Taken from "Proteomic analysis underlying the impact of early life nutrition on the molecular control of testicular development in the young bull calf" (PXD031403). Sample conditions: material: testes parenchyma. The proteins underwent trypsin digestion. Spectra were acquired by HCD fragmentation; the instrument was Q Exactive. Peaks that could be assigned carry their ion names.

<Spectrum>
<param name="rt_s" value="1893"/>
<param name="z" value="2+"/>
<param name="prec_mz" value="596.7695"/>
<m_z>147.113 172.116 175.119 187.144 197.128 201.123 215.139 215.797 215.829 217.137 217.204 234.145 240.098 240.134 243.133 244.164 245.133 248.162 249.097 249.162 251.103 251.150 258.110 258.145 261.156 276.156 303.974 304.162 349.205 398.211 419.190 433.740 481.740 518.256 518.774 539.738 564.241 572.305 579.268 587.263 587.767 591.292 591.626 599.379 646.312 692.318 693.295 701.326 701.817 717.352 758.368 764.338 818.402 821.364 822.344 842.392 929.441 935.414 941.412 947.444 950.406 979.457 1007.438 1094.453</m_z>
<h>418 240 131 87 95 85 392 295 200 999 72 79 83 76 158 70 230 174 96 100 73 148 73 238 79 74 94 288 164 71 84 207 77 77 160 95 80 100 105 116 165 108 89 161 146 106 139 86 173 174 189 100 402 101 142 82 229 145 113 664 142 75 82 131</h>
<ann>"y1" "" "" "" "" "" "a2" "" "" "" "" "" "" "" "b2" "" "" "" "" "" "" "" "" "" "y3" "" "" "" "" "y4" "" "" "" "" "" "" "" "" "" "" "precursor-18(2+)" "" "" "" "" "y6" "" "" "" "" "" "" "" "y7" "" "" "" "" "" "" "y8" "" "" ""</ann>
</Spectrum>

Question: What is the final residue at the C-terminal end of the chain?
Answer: It is lysine (K).

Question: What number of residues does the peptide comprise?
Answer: It has 10 residues.

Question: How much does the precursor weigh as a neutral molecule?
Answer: The calculation (m/z − 1.00728) × 2 returns 1191.524 Da.

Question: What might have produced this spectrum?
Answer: ELEEYMHGGK, probability 0.99

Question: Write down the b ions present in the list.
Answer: b2.

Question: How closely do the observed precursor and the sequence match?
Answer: The error is +1.2 ppm, given a calculated m/z of 596.7688.

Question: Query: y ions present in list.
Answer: y1, y3, y4, y6, y7 and y8.

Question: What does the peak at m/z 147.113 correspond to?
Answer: mz=147.113; ion=y1; description=the last residue (K), charge 1+